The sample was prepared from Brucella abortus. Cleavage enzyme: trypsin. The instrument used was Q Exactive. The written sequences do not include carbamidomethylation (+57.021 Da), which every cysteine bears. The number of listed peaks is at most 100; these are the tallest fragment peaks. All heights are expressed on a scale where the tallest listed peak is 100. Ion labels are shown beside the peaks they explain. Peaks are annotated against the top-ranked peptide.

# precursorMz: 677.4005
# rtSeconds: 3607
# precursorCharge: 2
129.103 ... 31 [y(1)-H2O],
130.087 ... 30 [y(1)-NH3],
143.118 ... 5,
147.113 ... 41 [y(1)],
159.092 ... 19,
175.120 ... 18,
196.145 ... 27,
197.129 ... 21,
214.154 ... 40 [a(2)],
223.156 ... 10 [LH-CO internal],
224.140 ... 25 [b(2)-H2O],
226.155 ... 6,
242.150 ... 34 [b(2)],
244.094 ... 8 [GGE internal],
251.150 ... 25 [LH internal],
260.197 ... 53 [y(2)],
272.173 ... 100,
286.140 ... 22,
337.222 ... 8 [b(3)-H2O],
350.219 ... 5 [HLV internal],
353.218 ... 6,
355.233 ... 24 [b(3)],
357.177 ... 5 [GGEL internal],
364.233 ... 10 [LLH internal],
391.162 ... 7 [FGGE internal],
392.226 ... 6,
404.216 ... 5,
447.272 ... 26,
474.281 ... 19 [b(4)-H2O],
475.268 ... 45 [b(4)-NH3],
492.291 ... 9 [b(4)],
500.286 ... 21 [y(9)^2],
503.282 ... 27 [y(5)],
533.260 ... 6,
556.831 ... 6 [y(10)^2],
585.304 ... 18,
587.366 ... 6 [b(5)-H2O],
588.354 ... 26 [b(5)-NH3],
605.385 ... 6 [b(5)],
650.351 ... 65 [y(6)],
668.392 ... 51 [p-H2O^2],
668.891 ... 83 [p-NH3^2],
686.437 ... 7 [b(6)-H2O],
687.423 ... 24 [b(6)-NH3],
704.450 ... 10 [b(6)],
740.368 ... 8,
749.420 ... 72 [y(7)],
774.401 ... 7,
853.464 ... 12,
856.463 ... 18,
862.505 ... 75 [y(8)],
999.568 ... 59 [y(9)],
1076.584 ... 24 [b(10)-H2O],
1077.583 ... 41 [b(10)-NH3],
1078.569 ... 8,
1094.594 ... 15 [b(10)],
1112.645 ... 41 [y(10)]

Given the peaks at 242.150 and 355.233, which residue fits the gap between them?
Subtraction gives 113.083, which matches the residue mass of leucine or isoleucine (L/I) (113.084).

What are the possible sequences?
QLLHLVFGGELK
Match probability: 99%
Also possible: none in contention

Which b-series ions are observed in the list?
b2, b3, b4, b5, b6 and b10.

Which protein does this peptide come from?
DUF4170 domain-containing protein (BruAb2_0209, Q579N2), residues 9 to 20.

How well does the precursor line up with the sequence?
m/z calculated: 677.3981. Resulting error: +3.6 ppm.

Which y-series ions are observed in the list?
y1, y2, y5, y6, y7, y8, y9 and y10.